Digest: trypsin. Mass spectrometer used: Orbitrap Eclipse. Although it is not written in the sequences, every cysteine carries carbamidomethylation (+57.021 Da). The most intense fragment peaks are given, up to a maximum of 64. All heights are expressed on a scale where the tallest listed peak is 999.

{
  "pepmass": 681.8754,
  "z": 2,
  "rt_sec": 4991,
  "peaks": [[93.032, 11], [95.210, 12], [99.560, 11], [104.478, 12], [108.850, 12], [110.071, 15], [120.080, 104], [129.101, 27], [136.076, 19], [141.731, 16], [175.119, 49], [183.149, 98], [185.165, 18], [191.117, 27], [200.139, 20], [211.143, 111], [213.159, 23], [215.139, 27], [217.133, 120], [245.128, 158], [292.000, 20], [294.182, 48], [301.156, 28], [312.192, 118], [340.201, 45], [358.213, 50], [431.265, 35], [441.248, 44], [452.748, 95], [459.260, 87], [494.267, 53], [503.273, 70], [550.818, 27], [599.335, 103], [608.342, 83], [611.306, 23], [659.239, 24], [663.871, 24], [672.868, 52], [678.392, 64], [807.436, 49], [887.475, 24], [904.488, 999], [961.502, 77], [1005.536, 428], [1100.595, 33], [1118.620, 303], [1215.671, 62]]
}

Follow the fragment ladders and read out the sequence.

With m/z 681.8754 and charge 2+, the precursor has a neutral mass of 1361.736 Da.

Start at 19.018 (water plus a proton) and follow the y series from the C-terminus:
y1 175.119: +156.101 = R
y? 678.392: +503.273 = a stretch that the mass alone does not identify
y? 807.436: +129.044 = E
y? 904.488: +97.052 = P
y? 1005.536: +101.048 = T
y? 1118.620: +113.084 = L/I
y? 1215.671: +97.051 = P
The last y ion falls 147.07 short of MH+, which corresponds to F

Series: b; read from: N-terminus; start: a proton (1.007):
b2 245.128: +244.121 = tentatively F + P, or L/I + M, order unknown
b3 358.213: +113.085 = L/I
b4 459.260: +101.047 = T

Together the steps give FPLTPE<gap 503.273>R, with each open stretch written as its mass. L = Leu or Ile.

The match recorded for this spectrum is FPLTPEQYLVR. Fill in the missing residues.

The gap of 503.273 is QYLV, calculated 503.274.
The whole peptide comes to 1361.734 Da, against 1361.736 measured.

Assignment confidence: very high, 99%
Labelled peaks: 120.080 imm. F, 136.076 imm. Y, 175.119 y_1, 183.149 PL-CO internal, 185.165 LV-CO internal, 211.143 PL internal, 213.159 LV internal, 215.139 LT internal, 217.133 a_2, 245.128 b_2, 294.182 PLT-H2O internal, 312.192 PLT internal, 340.201 b_3-H2O, 358.213 b_3, 431.265 a_4, 441.248 b_4-H2O, 452.748 y_7++, 459.260 b_4, 494.267 y_8-H2O++, 503.273 y_8++, 599.335 y_10-H2O++, 608.342 y_10++, 672.868 parent-H2O++, 678.392 y_5, 807.436 y_6, 904.488 y_7, 1005.536 y_8, 1118.620 y_9, 1215.671 y_10